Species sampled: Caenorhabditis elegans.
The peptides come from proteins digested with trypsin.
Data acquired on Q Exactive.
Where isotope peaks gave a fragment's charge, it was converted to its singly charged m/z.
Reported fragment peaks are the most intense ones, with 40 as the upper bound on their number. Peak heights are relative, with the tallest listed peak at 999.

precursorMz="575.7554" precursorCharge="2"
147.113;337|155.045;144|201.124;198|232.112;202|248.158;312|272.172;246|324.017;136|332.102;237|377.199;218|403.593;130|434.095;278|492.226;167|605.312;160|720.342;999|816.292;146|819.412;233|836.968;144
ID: GNC(cam)VDIDETK
Certainty: 99%
Chemical formula: C45H75N13O20S; Calculated mass: 1149.4972 Da; Matched intensity: 65%; Protein match: Activating signal cointegrator 1 complex subunit 3 (CELE_Y54E2A.4, Q9XWI1)
Fragment annotation: 147.113: y1 +K, 248.158: y2 +T, 377.199: y3 +E, 492.226: y4 +D, 605.312: y5 +I, 720.342: y6 +D, 819.412: y7 +V, 332.102: b3 +GNC(cam), 155.045: b2-NH3